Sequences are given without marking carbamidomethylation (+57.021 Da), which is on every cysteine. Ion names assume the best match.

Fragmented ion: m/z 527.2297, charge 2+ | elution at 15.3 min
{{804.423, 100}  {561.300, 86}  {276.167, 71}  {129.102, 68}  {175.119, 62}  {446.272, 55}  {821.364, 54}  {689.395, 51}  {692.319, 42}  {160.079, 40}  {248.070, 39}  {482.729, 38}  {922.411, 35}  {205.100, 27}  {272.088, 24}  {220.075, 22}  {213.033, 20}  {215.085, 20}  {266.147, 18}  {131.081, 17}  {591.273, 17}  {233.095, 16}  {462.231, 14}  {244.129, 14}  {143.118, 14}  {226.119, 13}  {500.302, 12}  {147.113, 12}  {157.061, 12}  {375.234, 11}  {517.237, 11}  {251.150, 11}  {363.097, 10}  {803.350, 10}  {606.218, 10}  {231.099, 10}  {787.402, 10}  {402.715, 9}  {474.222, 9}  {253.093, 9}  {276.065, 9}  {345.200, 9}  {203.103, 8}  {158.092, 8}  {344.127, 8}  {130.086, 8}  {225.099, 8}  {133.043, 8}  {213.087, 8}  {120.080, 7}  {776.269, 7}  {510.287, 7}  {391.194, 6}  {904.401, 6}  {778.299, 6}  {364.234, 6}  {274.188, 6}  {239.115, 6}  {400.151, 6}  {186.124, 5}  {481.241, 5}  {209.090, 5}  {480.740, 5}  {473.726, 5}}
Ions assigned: 175.119 [y1+] | 276.167 [y2+] | 391.194 [y3+] | 462.231 [y4+] | 591.273 [y5+] | 692.319 [y6+] | 821.364 [y7+] | 922.411 [y8+] | 233.095 [b2+] | 778.299 [b7+] | 158.092 [y1-NH3+] | 803.350 [y7-H2O+] | 904.401 [y8-H2O+] | 215.085 [b2-H2O+] | 344.127 [b3-H2O+] | 205.100 [a2+]
ID: MTETEADTR
Match probability: 99%
Alternative assignments: none
Modified residues: none | Calculated mass: 1052.4444 Da | Error: +0.4 ppm | Explained intensity: 31% | Backbone bonds with an ion: 8 of 8 | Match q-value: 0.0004 | Protein match: Cystatin kininogen-type domain-containing protein (kng1, A0A8P4KQN8) | Taxon: Dicentrarchus labrax | Order taken from the database: none

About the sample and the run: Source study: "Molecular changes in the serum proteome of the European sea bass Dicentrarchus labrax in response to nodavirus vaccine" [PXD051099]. Organism of origin: Dicentrarchus labrax. The sample: material: blood serum. Cleavage enzyme: trypsin. Measurements were performed with Orbitrap Exploris 480 as the instrument.